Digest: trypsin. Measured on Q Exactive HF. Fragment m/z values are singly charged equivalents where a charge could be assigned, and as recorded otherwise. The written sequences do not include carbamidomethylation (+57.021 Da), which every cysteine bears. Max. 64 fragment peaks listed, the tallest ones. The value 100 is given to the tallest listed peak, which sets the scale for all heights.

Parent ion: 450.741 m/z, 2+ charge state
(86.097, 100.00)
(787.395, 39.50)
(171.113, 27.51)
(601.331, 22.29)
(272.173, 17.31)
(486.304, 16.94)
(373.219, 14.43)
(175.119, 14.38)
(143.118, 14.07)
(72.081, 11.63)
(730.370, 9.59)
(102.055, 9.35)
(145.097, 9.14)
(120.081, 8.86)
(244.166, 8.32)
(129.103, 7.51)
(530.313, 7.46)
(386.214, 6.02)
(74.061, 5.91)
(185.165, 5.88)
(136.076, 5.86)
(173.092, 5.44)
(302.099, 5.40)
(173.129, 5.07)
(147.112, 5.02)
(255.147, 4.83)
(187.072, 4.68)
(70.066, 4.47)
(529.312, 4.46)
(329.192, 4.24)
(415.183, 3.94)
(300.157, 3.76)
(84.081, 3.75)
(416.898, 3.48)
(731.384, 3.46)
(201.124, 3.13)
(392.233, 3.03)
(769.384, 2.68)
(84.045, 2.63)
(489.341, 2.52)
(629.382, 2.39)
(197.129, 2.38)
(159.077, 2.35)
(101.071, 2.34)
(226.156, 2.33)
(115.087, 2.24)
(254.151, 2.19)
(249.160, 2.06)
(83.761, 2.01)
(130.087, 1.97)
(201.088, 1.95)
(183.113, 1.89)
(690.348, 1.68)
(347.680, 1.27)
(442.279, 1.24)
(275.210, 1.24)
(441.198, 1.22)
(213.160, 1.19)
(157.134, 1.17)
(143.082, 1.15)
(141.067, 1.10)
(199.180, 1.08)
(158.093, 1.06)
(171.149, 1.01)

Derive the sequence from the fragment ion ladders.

The precursor's neutral mass is 899.467 Da, given m/z 450.741 and charge 2+.

y series | from C-terminus | start H2O + H+ (19.018):
y1 175.119: +156.101 = R
y2 272.173: +97.054 = P
y3 373.219: +101.046 = T
y4 486.304: +113.085 = L/I
y5 601.331: +115.027 = D
y6 730.370: +129.039 = E
y7 787.395: +57.025 = G
From the final y ion to the whole peptide (MH+): 113.08 = L/I

Stepping through the b ions from the N-terminus, beginning from a proton (1.007):
b2 171.113: +170.106 = possibly A + V, or G + L/I (order not shown)
b3 300.157: +129.044 = E
b4 415.183: +115.026 = D

The match is the peptide LGEDLTPR. Its calculated mass is 899.471 Da. The mass differences alone cannot distinguish L from I.

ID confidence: near certain, 99%
Assignments: [(86.10, "immonium L/I"), (787.40, "y7"), (171.11, "b2"), (601.33, "y5"), (272.17, "y2"), (486.30, "y4"), (373.22, "y3"), (175.12, "y1"), (143.12, "a2"), (730.37, "y6"), (102.06, "immonium E"), (74.06, "immonium T"), (302.10, "int GED"), (255.15, "y2-NH3"), (187.07, "int GE"), (70.07, "immonium P"), (415.18, "b4"), (300.16, "b3"), (769.38, "y7-H2O"), (84.05, "immonium E-H2O"), (159.08, "int GE-CO"), (158.09, "y1-NH3")]